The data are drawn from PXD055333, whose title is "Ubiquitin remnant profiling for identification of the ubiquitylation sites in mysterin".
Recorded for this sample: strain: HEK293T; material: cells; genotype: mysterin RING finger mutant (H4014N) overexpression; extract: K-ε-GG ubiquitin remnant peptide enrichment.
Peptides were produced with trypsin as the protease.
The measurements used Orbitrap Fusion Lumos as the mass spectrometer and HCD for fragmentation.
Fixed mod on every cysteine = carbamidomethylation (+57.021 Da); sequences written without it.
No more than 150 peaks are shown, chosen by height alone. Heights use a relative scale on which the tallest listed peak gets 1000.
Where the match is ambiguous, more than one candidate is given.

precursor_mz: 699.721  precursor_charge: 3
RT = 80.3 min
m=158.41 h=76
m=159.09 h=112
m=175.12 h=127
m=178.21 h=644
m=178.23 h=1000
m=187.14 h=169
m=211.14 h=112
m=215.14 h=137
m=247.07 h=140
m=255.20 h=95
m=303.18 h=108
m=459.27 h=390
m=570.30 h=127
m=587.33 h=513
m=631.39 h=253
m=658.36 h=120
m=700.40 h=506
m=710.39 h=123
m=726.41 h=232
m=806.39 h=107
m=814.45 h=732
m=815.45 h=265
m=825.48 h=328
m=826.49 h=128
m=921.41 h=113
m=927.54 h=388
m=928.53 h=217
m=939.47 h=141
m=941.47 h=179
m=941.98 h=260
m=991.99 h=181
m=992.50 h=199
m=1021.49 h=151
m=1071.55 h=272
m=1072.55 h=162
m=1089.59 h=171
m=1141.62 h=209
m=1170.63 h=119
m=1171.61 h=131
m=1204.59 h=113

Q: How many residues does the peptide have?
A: The peptide is 18 residues long.

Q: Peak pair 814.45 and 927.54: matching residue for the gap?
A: Measured gap 113.09 versus residue mass 113.08: a match to leucine or isoleucine (L/I).

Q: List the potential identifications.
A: VSK[GG]SPLVMDVLNIQGVQR
Estimated probability: 0.99
Other contenders: n/a

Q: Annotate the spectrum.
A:
814.45 y7
587.33 y5
459.27 y4
927.54 y8
825.48 b7
1071.55 b9
815.45 y7 13C
726.41 b6
928.53 y8 13C
1141.62 y10
1072.55 b9 13C
247.07 internal MD
570.30 y5-NH3
175.12 y1
1170.63 b10
211.14 internal PL
303.18 y2